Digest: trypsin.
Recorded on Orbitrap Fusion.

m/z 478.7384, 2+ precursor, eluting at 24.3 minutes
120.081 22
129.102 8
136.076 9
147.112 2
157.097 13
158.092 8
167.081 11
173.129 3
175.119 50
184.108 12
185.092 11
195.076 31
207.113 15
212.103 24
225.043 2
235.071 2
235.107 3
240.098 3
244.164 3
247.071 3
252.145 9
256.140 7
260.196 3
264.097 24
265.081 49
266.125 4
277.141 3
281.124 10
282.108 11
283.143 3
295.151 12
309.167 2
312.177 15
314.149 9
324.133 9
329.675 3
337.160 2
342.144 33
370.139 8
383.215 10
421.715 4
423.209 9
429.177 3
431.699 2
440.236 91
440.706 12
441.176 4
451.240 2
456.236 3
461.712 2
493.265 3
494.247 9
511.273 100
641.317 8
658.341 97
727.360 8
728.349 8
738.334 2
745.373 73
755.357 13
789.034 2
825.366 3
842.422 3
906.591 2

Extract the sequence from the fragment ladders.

The precursor appears at m/z 478.7384 with charge 2+; its neutral mass is 955.462 Da.

From the C-terminus, the y series, with water plus one proton (19.018) as its origin:
y1 175.119: +156.101 = R
y2 312.177: +137.058 = H
y3 383.215: +71.038 = A
y4 440.236: +57.021 = G
y5 511.273: +71.037 = A
y6 658.341: +147.068 = F
y7 745.373: +87.032 = S
y8 842.422: +97.049 = P
From the final y ion to the whole peptide (MH+): 114.05 = N

Matched to NPSFAGAHR, 955.462 Da calc.

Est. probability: 99%
Annotated peaks: imm F 120.081; int PS-CO 157.097; y(1)-NH3 158.092; int PS-H2O 167.081; y(1) 175.119; a(2) 184.108; int PS 185.092; b(2)-NH3 195.076; int SF-CO 207.113; b(2) 212.103; int SF 235.107; y(5)++ 256.140; int GAH 266.125; b(3)-H2O 281.124; b(3)-NH3 282.108; y(2)-NH3 295.151; y(2) 312.177; y(6)++ 329.675; int AGAH 337.160; y(3) 383.215; y(8)++ 421.715; y(4)-NH3 423.209; b(4)-NH3 429.177; y(4) 440.236; y(5)-NH3 494.247; y(5) 511.273; y(6)-NH3 641.317; y(6) 658.341; y(7)-H2O 727.360; y(7)-NH3 728.349; y(7) 745.373; y(8) 842.422